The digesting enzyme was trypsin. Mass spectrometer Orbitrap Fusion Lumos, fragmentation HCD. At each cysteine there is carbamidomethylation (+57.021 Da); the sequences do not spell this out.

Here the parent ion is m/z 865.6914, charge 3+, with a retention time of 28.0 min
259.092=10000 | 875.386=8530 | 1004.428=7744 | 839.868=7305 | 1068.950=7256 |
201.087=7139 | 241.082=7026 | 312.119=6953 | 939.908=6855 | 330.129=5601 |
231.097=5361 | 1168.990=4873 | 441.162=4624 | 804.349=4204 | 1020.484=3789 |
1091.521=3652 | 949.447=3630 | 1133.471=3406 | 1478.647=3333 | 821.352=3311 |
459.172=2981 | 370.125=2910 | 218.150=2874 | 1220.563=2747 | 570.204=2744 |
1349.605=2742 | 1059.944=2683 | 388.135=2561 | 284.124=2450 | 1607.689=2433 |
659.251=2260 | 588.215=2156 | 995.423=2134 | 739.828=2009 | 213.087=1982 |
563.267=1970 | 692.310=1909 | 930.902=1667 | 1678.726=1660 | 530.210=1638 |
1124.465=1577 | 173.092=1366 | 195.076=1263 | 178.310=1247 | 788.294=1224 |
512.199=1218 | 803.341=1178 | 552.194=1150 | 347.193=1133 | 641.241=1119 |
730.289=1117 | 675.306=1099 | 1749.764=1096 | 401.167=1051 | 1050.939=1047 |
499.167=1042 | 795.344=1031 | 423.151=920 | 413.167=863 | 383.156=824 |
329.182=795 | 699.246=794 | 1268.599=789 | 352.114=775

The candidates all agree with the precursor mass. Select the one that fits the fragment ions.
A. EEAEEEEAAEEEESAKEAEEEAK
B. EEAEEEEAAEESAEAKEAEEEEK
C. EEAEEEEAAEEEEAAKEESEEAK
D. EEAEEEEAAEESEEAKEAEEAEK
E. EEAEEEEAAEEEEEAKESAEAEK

Answer: C (EEAEEEEAAEEEEAAKEESEEAK). b and y ions that find a matching peak: 23 for A, 19 for B, 28 for C, 20 for D and 22 for E.

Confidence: 0.99
Fragment ions: EA-28 internal 173.092, EA internal 201.087, y2 218.150, a2 231.097, b2-18 241.082, b2 259.092, b3-18 312.119, y3-18 329.182, b3 330.129, y3 347.193, EEE-18 internal 370.125, EEE internal 388.135, EEAA internal 401.167, b4-18 441.162, b4 459.172, y5 563.267, b5-18 570.204, b5 588.215, y12^2 675.306, y6 692.310, b6-18 699.246, y13^2 739.828, y14-18^2 795.344, y7-18 803.341, y14^2 804.349, y7 821.352, y15^2 839.868, y16^2 875.386, y17-18^2 930.902, y17^2 939.908, y8 949.447, y18-18^2 995.423, y18^2 1004.428, y9 1020.484, y19-18^2 1059.944, y19^2 1068.950, y10 1091.521, y20-18^2 1124.465, y20^2 1133.471, y21^2 1168.990, y11 1220.563, y12 1349.605, y13 1478.647, y14 1607.689, y15 1678.726, y16 1749.764